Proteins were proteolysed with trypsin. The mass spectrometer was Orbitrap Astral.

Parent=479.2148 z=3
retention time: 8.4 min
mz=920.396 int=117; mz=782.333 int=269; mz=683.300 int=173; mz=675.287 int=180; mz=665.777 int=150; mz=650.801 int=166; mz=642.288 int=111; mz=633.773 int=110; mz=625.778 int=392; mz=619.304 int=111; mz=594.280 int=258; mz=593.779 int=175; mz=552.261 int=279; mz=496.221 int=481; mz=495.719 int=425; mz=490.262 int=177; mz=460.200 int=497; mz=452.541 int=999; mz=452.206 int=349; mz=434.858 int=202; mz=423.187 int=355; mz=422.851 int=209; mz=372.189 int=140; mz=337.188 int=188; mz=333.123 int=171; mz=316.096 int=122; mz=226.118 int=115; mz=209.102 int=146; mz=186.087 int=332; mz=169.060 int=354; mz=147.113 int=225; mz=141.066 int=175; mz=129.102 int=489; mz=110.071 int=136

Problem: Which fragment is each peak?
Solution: y1 +K = 147.113, y4 +TQN = 490.262, y5 +E = 619.304, y6 +M(diox) = 782.333, y7++ +H = 460.200, y8++ +A = 495.719, y9++ +L = 552.261, y10++ +M(ox) = 625.778, b2 +AN = 186.087, b3 +M(ox) = 333.123, y1-H2O = 129.102, y3-NH3 = 372.189, y10-CH4SO++ = 593.779, b2-NH3 = 169.060, b3-NH3 = 316.096, AH internal = 209.102, immonium H = 110.071, y8++ isotope = 496.221

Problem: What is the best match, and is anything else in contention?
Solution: ANM(ox)LAHM(diox)ETQNK - probable, 90%

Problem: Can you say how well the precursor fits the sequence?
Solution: The theoretical m/z is 479.2150, which gives an error of -0.4 ppm.